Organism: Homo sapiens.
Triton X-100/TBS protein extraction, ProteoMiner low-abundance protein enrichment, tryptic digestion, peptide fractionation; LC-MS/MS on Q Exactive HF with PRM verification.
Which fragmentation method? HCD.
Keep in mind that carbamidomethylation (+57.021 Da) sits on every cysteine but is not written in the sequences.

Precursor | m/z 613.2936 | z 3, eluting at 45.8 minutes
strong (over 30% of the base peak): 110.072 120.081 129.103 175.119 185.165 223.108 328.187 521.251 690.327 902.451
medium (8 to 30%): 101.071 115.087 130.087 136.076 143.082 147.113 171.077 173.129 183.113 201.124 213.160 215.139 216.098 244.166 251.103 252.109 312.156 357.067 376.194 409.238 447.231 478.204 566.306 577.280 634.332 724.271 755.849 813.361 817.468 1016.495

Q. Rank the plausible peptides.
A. VIDMPEHNPGNLGGTMR 99%

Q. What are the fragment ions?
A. 110.072 (imm. H); 175.119 (y1); 185.165 (a2); 213.160 (b2); 216.098 (int(GGT)); 252.109 (int(HN)); 328.187 (b3); 478.204 (int(PEHN)); 521.251 (y5); 577.280 (y11++); 634.332 (y6); 690.327 (y13++); 755.849 (y14++); 813.361 (y15++); 902.451 (y9); 1016.495 (y10)

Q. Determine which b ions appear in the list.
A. b2 and b3.

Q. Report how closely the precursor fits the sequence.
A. The theoretical value, m/z 613.2943, yields a relative error of -1.2 ppm.